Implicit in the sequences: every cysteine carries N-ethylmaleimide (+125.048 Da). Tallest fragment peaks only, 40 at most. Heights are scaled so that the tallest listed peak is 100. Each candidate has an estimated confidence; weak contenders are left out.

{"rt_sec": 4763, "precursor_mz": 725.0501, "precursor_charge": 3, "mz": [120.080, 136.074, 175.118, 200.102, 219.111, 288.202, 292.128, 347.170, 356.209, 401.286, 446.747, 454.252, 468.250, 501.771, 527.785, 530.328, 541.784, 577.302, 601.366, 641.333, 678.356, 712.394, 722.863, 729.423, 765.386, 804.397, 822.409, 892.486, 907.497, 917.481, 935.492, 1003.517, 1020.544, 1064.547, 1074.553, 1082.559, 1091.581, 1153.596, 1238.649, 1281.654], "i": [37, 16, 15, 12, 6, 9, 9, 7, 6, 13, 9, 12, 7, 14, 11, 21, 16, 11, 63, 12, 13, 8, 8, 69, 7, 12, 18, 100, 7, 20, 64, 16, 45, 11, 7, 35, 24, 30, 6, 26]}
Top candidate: EALQHVSGLFAQYQAELIR
How sure: secure
Mods: none
Formula: C98H153N27O29
Error: -2.0 ppm
Intensity explained: 97%
Backbone bonds with an ion: 13 of 18
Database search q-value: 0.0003
Residues whose order the peaks leave open: E1-V6
Fragment annotation: 175.118 y1 +R; 288.202 y2 +I; 401.286 y3 +L; 530.328 y4 +E; 601.366 y5 +A; 729.423 y6 +Q; 892.486 y7 +Y; 446.747 y7++; 1020.544 y8 +Q; 1091.581 y9 +A; 1238.649 y10 +F; 678.356 b6; 765.386 b7 +S; 822.409 b8 +G; 935.492 b9 +L; 468.250 b9++; 1082.559 b10 +F; 541.784 b10++; 1153.596 b11 +A; 577.302 b11++; 1281.654 b12 +Q; 641.333 b12++; 722.863 b13++ +Y; 712.394 y6-NH3; 356.209 y6-H2O++; 1003.517 y8-NH3; 501.771 y8-H2O++; 1074.553 y9-NH3; 804.397 b8-H2O; 917.481 b9-H2O; 1064.547 b10-H2O; 907.497 a9; 200.102 int AQ; 219.111 int FA; 292.128 int QY; 347.170 int FAQ; 120.080 imm F; 136.074 imm Y

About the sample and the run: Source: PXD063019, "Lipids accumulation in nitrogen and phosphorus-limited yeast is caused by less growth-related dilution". Organisms in this study: Yarrowia lipolytica and Rhodotorula toruloides. The sample: strain: IFO0880; material: cells; method: label-free data-dependent acquisition, Orbitrap Fusion Lumos. Peptides were produced with trypsin as the protease. For these spectra the fragmentation method was HCD.